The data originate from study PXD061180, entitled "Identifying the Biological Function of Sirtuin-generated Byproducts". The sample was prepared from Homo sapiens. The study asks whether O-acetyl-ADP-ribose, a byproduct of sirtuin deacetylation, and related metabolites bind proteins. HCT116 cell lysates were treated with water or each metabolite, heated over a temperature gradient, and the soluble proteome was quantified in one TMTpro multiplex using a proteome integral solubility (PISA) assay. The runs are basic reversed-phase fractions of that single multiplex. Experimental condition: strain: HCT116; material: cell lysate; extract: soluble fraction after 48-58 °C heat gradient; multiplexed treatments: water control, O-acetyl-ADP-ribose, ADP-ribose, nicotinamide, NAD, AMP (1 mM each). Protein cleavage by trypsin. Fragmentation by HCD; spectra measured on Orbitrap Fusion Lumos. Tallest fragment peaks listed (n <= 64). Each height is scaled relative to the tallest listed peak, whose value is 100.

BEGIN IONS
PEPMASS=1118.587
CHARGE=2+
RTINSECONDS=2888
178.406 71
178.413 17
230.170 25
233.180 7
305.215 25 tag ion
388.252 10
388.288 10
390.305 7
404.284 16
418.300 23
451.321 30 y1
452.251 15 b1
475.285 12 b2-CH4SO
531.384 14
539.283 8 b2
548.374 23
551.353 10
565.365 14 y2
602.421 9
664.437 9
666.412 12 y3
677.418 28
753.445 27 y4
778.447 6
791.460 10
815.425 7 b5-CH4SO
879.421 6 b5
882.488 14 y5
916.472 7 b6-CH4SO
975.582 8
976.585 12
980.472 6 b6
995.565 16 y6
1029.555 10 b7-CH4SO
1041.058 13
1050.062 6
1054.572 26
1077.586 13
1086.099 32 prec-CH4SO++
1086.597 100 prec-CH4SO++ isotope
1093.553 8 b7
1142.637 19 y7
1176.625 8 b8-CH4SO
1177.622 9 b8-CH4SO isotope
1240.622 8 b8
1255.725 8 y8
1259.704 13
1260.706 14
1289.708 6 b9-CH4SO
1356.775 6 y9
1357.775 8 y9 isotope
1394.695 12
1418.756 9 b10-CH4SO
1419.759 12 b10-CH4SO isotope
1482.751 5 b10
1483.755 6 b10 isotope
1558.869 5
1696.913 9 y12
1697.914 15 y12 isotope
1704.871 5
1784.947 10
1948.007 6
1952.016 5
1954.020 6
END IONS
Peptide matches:
#1 (tmtpro)-M(ox)SPNETLFLESTNK(tmtpro) via the M+1 peak | 90%
Modified residues: a TMTpro tag on the N-terminus, oxidation on M1 and a TMTpro tag on K14
Formula: C85[13C]14H161N19[15N]4O32S
Cleavages seen: 11 of 13
Measured neutral mass: 2235.159 Da (M+1 peak)
Stretches of unproven order: P3-E5